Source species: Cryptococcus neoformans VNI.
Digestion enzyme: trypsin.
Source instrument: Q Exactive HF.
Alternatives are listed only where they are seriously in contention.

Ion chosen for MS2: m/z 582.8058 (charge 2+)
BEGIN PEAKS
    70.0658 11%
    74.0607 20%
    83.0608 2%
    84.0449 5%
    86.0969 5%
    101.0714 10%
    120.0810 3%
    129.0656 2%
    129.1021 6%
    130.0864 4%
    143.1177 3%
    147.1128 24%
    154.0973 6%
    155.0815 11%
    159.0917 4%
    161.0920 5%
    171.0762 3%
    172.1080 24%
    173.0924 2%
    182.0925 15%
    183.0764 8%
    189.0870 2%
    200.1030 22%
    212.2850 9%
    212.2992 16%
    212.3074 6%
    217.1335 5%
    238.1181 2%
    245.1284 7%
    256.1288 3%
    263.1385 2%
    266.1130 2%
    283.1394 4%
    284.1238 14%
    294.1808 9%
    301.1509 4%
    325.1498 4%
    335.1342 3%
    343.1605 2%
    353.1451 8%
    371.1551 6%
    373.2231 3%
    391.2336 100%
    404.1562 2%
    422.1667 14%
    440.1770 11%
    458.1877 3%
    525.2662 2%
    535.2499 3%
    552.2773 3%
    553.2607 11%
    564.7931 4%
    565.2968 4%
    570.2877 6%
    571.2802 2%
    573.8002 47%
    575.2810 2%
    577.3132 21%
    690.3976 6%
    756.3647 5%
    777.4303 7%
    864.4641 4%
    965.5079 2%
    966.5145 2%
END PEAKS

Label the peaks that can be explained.
y3 at 391.23 | precursor-H2O++ at 573.80 | a2 at 172.11 | y1 at 147.11 | b2 at 200.10 | y4 at 577.31 | T immonium at 74.06 | b2-H2O at 182.09 | b3-NH3 at 284.12 | AT-H2O internal at 155.08 | P immonium at 70.07 | a1 at 101.07 | y2 at 294.18 | b2-NH3 at 183.08 | y6 at 777.43 | PF internal at 245.13 | y5 at 690.40 | b6-H2O at 570.29 | b4-NH3 at 371.16 | y1-H2O at 129.10 | Q-NH3 immonium at 84.04 | PF-CO internal at 217.13 | b7-H2O at 756.36 | L/I immonium at 86.10 | TS-CO internal at 161.09 | y1-NH3 at 130.09 | W immonium at 159.09 | b3 at 301.15 | y7 at 864.46 | b3-H2O at 283.14 | y3-H2O at 373.22 | TS-H2O internal at 171.08 | F immonium at 120.08 | b5-NH3 at 458.19 | y8 M+1 at 966.51 | TS internal at 189.09 | AT internal at 173.09 | y8 at 965.51

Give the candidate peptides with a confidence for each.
{"QATSSLWPFK": "secure, 99%"}

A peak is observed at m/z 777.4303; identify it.
m/z 777.4303 is due to y6, that is, the last 6 residues (SLWPFK), charge 1+.

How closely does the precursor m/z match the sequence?
Theory gives m/z 582.8060; the error is then -0.4 ppm.

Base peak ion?
You are looking at y3 at m/z 391.2336, which corresponds to the last 3 residues (PFK), charge 1+.